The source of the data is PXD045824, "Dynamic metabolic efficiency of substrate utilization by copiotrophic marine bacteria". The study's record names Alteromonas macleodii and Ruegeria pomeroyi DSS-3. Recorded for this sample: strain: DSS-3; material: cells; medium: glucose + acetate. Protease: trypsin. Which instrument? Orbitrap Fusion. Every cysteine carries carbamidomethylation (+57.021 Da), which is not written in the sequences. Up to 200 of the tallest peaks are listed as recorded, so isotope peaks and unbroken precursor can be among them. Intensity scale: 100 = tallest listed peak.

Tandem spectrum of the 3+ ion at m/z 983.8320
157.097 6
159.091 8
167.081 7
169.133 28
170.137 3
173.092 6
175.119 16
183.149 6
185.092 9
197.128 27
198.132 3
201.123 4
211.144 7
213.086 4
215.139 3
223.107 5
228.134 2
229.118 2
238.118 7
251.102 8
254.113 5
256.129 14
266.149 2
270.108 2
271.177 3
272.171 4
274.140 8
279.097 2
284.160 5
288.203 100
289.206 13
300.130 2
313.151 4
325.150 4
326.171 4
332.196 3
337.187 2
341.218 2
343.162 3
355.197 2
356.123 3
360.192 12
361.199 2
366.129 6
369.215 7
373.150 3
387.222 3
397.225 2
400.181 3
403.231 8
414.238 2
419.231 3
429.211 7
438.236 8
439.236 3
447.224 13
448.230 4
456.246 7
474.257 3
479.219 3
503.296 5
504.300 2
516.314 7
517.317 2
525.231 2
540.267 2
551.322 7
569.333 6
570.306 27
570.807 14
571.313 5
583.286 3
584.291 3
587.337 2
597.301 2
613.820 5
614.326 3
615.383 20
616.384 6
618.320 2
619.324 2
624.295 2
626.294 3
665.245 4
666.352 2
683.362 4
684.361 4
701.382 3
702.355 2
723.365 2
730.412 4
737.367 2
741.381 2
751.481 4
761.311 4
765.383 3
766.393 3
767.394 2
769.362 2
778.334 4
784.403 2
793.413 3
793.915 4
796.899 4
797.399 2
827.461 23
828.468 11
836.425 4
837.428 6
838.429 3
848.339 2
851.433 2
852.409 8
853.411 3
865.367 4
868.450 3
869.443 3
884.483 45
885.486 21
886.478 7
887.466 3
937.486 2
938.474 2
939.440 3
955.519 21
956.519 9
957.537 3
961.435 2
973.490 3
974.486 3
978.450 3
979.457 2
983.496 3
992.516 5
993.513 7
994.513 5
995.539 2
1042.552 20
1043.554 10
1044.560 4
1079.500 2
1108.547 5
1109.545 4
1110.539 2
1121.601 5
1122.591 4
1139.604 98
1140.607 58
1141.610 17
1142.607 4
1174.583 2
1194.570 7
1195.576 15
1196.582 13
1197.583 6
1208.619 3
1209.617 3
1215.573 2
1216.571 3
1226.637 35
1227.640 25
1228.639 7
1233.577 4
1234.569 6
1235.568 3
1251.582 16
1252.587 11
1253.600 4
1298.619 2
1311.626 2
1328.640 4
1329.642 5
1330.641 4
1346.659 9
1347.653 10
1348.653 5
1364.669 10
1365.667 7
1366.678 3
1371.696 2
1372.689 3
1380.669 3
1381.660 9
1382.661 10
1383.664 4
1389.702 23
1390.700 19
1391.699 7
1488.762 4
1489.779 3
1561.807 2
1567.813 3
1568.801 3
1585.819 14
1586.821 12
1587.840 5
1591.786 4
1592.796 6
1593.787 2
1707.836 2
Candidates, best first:
* TATLSLNGQSYDLPVYSPSAGPDVIDIR (0.99)
Mods: none | Molecular formula: C130H205N33O45 | Calculated monoisotopic mass: 2948.4767 Da | Error: -0.9 ppm | Intensity explained: 74% | Bond coverage: 23 of 27 | From protein: Citrate synthase (gltA, Q5LRH1) | Protein positions: 7-34 | Taxon: Ruegeria pomeroyi | Measured neutral mass: 2948.474 Da | Order not shown by the fragments: T1-A2, G8-S10, Y11-D12
Annotated peaks:
y2+	288.203
y11+	1139.604
y11+ iso1	1140.607
y8+	884.483
y12+	1226.637
internal PV-CO	169.133
internal PV	197.128
y11++	570.306
y12+ iso1	1227.640
y13+	1389.702
y7+	827.461
y8+ iso1	885.486
y9+	955.519
y10+	1042.552
y5+	615.383
y13+ iso1	1390.700
y11+ iso2	1141.610
b12+	1251.582
y1+	175.119
y15+	1585.819
y11++ iso1	570.807
b3-H2O+	256.129
internal PVYS	447.224
y2+ iso1	289.206
internal PVY	360.192
y15+ iso1	1586.821
b12+ iso1	1252.587
y7+ iso1	828.468
y10+ iso1	1043.554
b13+	1364.669
b13-NH3+	1347.653
y9+ iso1	956.519
b13-H2O+	1346.659
internal SP	185.092
y3+	403.231
internal SY	251.102
b3+	274.140
y13+ iso2	1391.699
b13+ iso1	1365.667
b5-H2O+	456.246
internal LP	211.144
internal SP-H2O	167.081
y4+	516.314
b4-H2O+	369.215
y12+ iso2	1228.639
y5+ iso1	616.384
internal LP-CO	183.149
internal SP-CO	157.097
b2+	173.092
b6-H2O+	569.333
internal SYD	366.129
internal SY-CO	223.107
b13-NH3+ iso1	1348.653
y12++	613.820
y11++ iso2	571.313
y11-H2O+	1121.601
internal PSAG	313.151
b12-H2O+	1233.577
y15++ iso1	793.915
y11+ iso3	1142.607
b12+ iso2	1253.600
y14+	1488.762
internal DLP	326.171
internal PVYS iso1	448.230
internal PD	213.086
b7-NH3+	684.361
y10+ iso2	1044.560
internal LS	201.123
y6+	730.412
y15++	793.413
b9-H2O+	868.450
y12++ iso1	614.326
y15-H2O+	1567.813
b10+	973.490
b10+ iso1	974.486
b4+	387.222
b7+	701.382
b5+	474.257
y12-H2O+	1208.619
b13+ iso2	1366.678
y13-H2O+ iso1	1372.689
y2-NH3+	271.177
internal PV iso1	198.132
internal TL	215.139
y12-H2O+ iso1	1209.617
internal PV-CO iso1	170.137
internal SPSA	343.162
internal PSAGPD	525.231
internal DL	229.118
b6+	587.337
y13-H2O+	1371.696
internal GPD	270.108
y7++	414.238
internal NGQ	300.130
b8-NH3+	741.381
y4+ iso1	517.317
internal PDVID	540.267
internal LN	228.134
internal YD	279.097
y15-H2O++	784.403